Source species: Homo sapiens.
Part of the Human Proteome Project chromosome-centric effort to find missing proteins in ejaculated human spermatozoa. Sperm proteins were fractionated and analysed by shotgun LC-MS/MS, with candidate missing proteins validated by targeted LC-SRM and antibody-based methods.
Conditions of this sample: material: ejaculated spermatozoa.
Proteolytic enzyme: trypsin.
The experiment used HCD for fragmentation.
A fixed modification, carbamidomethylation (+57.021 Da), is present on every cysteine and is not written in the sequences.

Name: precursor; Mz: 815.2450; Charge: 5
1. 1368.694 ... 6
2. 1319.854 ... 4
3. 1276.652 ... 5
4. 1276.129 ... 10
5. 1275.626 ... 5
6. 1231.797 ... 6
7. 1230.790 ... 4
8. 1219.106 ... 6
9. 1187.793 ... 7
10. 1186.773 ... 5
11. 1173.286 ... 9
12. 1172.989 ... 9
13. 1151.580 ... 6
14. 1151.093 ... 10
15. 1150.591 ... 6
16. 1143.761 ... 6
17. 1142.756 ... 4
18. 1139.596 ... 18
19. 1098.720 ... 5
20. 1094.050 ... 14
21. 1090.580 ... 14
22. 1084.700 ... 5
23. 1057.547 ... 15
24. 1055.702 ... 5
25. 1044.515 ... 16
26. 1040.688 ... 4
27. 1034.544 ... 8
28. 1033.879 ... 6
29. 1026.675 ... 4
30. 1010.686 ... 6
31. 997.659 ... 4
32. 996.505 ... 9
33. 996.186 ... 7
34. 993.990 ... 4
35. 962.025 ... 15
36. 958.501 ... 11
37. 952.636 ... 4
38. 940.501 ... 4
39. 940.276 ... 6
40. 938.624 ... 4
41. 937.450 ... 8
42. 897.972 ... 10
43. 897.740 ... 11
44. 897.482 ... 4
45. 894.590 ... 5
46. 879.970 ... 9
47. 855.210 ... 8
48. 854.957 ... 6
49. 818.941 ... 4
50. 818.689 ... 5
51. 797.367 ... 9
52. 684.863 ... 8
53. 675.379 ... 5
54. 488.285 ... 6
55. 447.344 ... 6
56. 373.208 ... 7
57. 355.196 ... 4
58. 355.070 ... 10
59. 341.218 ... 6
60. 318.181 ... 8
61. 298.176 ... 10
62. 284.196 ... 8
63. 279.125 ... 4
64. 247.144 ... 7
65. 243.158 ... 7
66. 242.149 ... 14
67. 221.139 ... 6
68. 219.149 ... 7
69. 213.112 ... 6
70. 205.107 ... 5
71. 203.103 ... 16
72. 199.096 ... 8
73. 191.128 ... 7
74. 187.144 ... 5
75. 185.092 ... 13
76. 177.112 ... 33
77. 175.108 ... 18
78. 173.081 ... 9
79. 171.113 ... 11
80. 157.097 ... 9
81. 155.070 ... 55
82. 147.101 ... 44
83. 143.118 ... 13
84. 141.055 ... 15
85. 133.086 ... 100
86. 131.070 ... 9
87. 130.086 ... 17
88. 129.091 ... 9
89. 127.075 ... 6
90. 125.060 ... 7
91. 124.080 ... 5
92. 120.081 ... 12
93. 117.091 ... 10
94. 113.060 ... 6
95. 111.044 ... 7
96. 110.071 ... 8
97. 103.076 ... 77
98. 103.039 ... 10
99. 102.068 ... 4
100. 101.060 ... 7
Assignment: TTLGIAVFVAILHWLHLVTLFENDRHFSHLSSLER
Estimated probability: 90%
Close rivals: none found
Bond coverage: 13 of 34; Protein match: Probable C-mannosyltransferase DPY19L2 (DPY19L2, Q6NUT2); Position in protein: 108-142
Fragment ions:
m/z 110.071: H immonium
m/z 120.081: F immonium
m/z 175.108: a(2)
m/z 185.092: b(2)-H2O
m/z 203.103: b(2)
m/z 242.149: int GIA
m/z 284.196: int LGI
m/z 298.176: b(3)-H2O
m/z 318.181: int AVF
m/z 341.218: int GIAV
m/z 355.196: b(4)-H2O
m/z 373.208: b(4)
m/z 684.863: y(11)++
m/z 937.450: y(15)++
m/z 993.990: y(16)++
m/z 996.186: y(24)+++
m/z 1033.879: y(25)+++
m/z 1044.515: y(17)++
m/z 1057.547: y(26)+++
m/z 1090.580: y(27)+++
m/z 1094.050: y(18)++
m/z 1139.596: y(28)+++
m/z 1150.591: y(19)++
m/z 1151.093: y(19)++ isotope